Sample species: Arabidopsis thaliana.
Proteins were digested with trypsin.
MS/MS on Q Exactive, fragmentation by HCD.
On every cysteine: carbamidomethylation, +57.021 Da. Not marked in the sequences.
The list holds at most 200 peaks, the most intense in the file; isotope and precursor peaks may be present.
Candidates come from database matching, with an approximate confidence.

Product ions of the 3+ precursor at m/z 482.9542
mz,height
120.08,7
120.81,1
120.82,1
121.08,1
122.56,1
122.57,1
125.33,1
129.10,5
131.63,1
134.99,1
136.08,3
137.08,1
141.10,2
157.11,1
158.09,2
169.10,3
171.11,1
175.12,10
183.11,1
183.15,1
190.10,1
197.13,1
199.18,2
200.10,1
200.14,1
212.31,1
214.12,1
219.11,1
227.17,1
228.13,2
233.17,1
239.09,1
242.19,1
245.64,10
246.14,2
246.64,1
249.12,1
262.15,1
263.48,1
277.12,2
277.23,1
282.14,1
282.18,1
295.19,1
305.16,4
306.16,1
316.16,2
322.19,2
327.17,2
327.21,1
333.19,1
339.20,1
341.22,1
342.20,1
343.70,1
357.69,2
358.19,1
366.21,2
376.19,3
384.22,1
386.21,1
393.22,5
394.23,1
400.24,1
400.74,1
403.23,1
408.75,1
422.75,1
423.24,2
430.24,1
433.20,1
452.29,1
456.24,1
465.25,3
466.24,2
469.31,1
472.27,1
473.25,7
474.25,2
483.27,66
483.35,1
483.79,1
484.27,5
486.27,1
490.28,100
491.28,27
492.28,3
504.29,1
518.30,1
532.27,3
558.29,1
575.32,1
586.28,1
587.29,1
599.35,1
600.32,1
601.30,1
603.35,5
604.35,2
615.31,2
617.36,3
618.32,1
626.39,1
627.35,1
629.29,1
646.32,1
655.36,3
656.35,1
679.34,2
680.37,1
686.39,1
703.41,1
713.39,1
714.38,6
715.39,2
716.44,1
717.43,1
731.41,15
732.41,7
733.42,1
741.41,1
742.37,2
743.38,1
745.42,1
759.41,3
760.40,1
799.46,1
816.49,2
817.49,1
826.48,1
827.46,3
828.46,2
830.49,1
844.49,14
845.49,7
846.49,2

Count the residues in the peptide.
Peptide length = 12 residues.

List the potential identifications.
IKFEVNIIPAFR
Certainty: near certain

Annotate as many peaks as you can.
120.08 [F immonium], 121.08 [F immonium isotope], 141.10 [int. PA-CO], 157.11 [y1-H2O], 158.09 [y1-NH3], 169.10 [int. PA], 175.12 [y1], 199.18 [int. II-CO], 200.14 [int. NI-CO], 214.12 [int. VN], 219.11 [int. AF], 227.17 [int. II], 228.13 [int. NI], 242.19 [b2], 245.64 [y4++], 246.14 [y4++ isotope], 246.64 [y4++ 2nd isotope], 249.12 [int. FE-CO], 277.12 [int. FE], 282.18 [int. IPA], 305.16 [y2-NH3], 306.16 [y2-NH3 isotope], 316.16 [int. PAF], 322.19 [y2], 341.22 [int. NII], 357.69 [b6-NH3++], 358.19 [b6-NH3++ isotope], 366.21 [b6++], 393.22 [y3], 394.23 [y3 isotope], 422.75 [b7++], 456.24 [int. EVNI], 472.27 [y4-H2O], 473.25 [y4-NH3], 474.25 [y4-NH3 isotope], 490.28 [y4], 491.28 [y4 isotope], 492.28 [y4 2nd isotope], 518.30 [b4], 599.35 [b5-H2O], 603.35 [y5], 604.35 [y5 isotope], 617.36 [b5], 703.41 [a6], 713.39 [b6-H2O], 714.38 [b6-NH3], 715.39 [b6-NH3 isotope], 716.44 [y6], 731.41 [b6], 732.41 [b6 isotope], 733.42 [b6 2nd isotope], 816.49 [a7], 817.49 [a7 isotope], 826.48 [b7-H2O], 827.46 [b7-NH3], 828.46 [b7-NH3 isotope], 830.49 [y7], 844.49 [b7], 845.49 [b7 isotope], 846.49 [b7 2nd isotope]